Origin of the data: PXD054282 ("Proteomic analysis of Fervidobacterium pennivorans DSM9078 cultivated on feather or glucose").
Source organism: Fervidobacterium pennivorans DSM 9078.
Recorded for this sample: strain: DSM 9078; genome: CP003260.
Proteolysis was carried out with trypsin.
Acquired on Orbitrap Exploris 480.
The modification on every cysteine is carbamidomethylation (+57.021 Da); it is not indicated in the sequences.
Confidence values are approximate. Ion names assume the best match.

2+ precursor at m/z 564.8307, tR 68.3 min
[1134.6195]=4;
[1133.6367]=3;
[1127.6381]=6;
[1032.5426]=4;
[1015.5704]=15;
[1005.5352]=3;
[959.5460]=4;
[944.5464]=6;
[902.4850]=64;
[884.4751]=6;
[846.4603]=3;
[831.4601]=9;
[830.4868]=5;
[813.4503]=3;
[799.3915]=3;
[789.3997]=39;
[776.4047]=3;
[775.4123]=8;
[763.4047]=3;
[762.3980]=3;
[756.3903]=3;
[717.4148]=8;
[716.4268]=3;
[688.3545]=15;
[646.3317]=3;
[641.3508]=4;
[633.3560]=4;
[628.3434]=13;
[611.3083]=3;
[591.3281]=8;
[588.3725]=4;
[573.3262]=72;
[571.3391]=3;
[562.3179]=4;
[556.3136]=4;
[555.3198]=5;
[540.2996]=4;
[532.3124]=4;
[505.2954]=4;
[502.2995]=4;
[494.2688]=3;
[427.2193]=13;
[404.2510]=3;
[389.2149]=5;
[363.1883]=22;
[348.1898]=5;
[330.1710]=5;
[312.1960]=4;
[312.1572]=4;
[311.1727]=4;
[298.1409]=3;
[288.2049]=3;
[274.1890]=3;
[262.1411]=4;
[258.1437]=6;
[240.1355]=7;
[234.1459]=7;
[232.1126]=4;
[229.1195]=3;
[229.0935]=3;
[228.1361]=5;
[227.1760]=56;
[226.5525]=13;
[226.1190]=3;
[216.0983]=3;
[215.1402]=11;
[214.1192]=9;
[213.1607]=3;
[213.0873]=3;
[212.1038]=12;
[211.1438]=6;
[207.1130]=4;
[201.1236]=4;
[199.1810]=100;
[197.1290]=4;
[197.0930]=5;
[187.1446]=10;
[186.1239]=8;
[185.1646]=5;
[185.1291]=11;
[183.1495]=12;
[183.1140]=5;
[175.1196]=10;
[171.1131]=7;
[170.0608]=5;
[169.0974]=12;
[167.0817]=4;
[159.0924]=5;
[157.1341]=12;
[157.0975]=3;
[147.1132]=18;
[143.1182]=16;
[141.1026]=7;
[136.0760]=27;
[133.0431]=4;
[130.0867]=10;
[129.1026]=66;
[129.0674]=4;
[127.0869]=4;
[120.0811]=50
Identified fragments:
147.1132 → y1
262.1411 → y2
363.1883 → y3
573.3262 → y5
688.3545 → y6
789.3997 → y7
902.4850 → y8
1015.5704 → y9
227.1760 → b2
129.1026 → y1-H2O
130.0867 → y1-NH3
555.3198 → y5-H2O
884.4751 → y8-H2O
199.1810 → a2
556.3136 → precursor-NH3++
183.1495 → internal PI-CO
187.1446 → internal LT-CO
197.1290 → internal LT-H2O
211.1438 → internal PI
213.0873 → internal DP
215.1402 → internal LT
427.2193 → internal LTDP
Top candidate: LLLTDPITDK [secure]
Molecular formula: C51H89N11O17
Theoretical neutral mass: 1127.6438 Da
Explained intensity: 54%
Protein match: NADH:ubiquinone oxidoreductase, NADH-binding (51 kD) subunit (Ferpe_0861, H9UBT2)
Residues: 129-138
Protein's organism: Fervidobacterium pennivorans
Observed mass: 1127.647 Da
Further peaks fit a co-eluting peptide: INNTLKELEATLNSK (3+), giving b2 228.1361, y2 234.1459, y3 348.1898, y5 562.3179, y6 633.3560, y7 762.3980, b7 813.4503